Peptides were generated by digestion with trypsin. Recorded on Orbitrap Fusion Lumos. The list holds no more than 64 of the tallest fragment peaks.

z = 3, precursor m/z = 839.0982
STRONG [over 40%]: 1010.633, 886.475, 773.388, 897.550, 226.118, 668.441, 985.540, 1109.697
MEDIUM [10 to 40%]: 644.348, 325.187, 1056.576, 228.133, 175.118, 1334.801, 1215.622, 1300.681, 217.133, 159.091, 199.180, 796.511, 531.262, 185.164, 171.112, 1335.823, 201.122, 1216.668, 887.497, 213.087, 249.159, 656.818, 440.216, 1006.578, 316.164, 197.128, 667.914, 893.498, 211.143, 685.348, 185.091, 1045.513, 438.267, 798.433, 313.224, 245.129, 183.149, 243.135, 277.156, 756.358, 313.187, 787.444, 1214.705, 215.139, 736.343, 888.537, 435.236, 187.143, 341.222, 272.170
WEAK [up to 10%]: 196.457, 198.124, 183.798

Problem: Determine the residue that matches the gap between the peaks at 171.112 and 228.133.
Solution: The step is 57.021; glycine (G) has residue mass 57.021 and matches it.

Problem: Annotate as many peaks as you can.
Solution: 171.112 b2 | 175.118 y1 | 228.133 b3 | 316.164 internal PFA | 531.262 y4 | 644.348 y5 | 685.348 b8 | 756.358 y6-NH3 | 773.388 y6 | 798.433 b9 | 886.475 y7 | 985.540 y8 | 1056.576 y9

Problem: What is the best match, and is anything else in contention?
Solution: AVGLASADIGGTSDPFAVIELNNQR
Estimated probability: 0.99

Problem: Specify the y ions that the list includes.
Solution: y1, y4, y5, y6, y7, y8 and y9.